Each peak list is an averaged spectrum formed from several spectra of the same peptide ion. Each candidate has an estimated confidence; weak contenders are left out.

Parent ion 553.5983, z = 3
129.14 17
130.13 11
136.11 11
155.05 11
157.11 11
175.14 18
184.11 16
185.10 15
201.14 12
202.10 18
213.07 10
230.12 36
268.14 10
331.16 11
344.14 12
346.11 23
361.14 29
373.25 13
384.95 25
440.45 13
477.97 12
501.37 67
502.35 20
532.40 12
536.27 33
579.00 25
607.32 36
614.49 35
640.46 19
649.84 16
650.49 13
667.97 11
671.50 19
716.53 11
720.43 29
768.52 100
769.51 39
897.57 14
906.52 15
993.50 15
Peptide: NDMAAGSDEPGLPTRK
P(correct): 0.99
Next best: none found
Formula: C67H111N21O26S
Bonds covered: 8 of 15
Stretches of unproven order: N1-D2, G6-D8, P13-K16
Peak identities: [(129.14, "y1-H2O"), (202.10, "a2"), (213.07, "b2-NH3"), (230.12, "b2"), (344.14, "b3-NH3"), (361.14, "b3"), (384.95, "y7(2+)"), (440.45, "y8-H2O(2+)"), (501.37, "y4"), (502.35, "y4 isotope"), (579.00, "y11(2+)"), (614.49, "y5"), (649.84, "y13(2+)"), (671.50, "y6"), (768.52, "y7"), (769.51, "y7 isotope"), (897.57, "y8")]

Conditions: Sampled organism(s): Zea mays. Tandem mass spectra were obtained by HCD. Expect fragment mass errors of up to 0.5 m/z.